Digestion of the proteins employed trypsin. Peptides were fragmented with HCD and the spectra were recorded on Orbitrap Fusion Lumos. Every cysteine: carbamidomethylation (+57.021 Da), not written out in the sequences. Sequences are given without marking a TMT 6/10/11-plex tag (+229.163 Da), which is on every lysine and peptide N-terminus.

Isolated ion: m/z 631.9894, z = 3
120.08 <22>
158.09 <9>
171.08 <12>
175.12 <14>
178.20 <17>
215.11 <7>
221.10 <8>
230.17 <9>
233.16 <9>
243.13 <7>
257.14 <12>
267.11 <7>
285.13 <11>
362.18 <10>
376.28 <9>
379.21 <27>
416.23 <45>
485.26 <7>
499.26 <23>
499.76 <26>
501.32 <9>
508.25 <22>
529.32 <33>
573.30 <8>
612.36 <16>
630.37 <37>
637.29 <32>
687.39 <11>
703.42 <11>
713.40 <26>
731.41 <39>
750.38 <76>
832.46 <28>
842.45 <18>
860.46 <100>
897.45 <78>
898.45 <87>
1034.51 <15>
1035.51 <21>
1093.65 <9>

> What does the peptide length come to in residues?
Length: 14 residues.

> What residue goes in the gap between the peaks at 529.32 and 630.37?
The interval measures 101.05 and matches threonine (T), residue mass 101.05.

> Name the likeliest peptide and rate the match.
* GEITTEHFLEEFGR, firm

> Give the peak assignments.
immonium F (120.08), y1-NH3+ (158.09), y1+ (175.12), y2-NH3+ (215.11), cleaved tag (230.17), int(EI) (243.13), int(HF-CO) (257.14), int(EH) (267.11), int(HF) (285.13), y3-NH3+ (362.18), y3+ (379.21), b2+ (416.23), b7++ (499.26), b7++ isotope (499.76), a3+ (501.32), y4+ (508.25), b3+ (529.32), b4-H2O+ (612.36), b4+ (630.37), y5+ (637.29), a5+ (703.42), b5-H2O+ (713.40), b5+ (731.41), y6+ (750.38), a6+ (832.46), b6-H2O+ (842.45), b6+ (860.46), y7+ (897.45), y7+ isotope (898.45), y8+ (1034.51)

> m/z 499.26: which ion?
m/z: 499.26 | Ion: b7++ | Description: the first 7 residues (GEITTEH), charge 2+

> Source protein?
Acyl-CoA dehydrogenase family member 10 (Acad10, Q8K370), residues 94 to 107.

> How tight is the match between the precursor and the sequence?
Calculated m/z: 631.9897; error: -0.4 ppm.